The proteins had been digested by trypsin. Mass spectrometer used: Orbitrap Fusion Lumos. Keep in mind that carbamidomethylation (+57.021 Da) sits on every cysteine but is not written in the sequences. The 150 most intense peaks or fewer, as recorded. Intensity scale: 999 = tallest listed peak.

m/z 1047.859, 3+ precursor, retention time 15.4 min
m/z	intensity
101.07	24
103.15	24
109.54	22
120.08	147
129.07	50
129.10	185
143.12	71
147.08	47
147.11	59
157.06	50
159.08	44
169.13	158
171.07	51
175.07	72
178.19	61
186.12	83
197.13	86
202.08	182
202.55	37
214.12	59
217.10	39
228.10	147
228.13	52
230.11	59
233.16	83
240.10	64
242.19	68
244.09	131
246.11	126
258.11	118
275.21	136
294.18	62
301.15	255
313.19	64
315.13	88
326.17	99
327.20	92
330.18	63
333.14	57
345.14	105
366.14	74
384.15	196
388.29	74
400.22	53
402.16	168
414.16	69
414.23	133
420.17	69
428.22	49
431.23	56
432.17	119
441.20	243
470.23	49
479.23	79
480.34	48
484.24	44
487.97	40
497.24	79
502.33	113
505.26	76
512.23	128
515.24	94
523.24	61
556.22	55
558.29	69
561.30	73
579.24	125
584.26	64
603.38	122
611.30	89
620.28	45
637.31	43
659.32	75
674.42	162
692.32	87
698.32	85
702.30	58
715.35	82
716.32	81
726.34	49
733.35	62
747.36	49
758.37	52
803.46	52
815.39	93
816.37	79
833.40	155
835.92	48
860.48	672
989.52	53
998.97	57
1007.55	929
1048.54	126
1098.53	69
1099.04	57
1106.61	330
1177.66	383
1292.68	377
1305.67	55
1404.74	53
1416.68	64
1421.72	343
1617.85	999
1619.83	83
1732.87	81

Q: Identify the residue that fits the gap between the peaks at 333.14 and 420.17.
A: The peaks are 87.03 apart, matching serine (S) with residue mass 87.03.

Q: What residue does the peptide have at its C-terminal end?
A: Lysine (K)

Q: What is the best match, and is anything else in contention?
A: SSTGSISNVLFSTQDPVEDAVFGEATNLKK, 0.99

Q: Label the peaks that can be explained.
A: 101.07 [Imm-Q], 120.08 [Imm-F], 129.10 [y1-H2O], 147.08 [a2], 147.11 [y1], 157.06 [b2-H2O], 159.08 [internal TG], 169.13 [internal PV-CO], 175.07 [b2], 186.12 [internal NV-CO], 197.13 [internal PV], 202.08 [internal SN], 214.12 [internal NV], 228.10 [internal STG-H2O], 228.13 [internal NL], 230.11 [internal TQ], 242.19 [internal LK], 244.09 [internal QD], 246.11 [internal STG], 258.11 [b3-H2O], 275.21 [y2], 301.15 [internal SNV], 315.13 [b4-H2O], 326.17 [internal PVE], 327.20 [internal NVL], 333.14 [b4], 345.14 [internal TQD], 388.29 [y3], 400.22 [internal ATNL], 402.16 [b5-H2O], 414.23 [internal ISNV], 420.17 [b5], 432.17 [internal STQD], 502.33 [y4], 512.23 [internal PVEDA], 515.24 [b6-H2O], 603.38 [y5], 611.30 [internal PVEDAV], 674.42 [y6], 716.32 [b8-H2O], 803.46 [y7], 815.39 [b9-H2O], 816.37 [b9-NH3], 833.40 [b9], 860.48 [y8], 1007.55 [y9], 1098.53 [y20^2+], 1099.04 [y20^2+ isotope], 1106.61 [y10], 1177.66 [y11], 1292.68 [y12], 1421.72 [y13], 1617.85 [y15], 1732.87 [y16]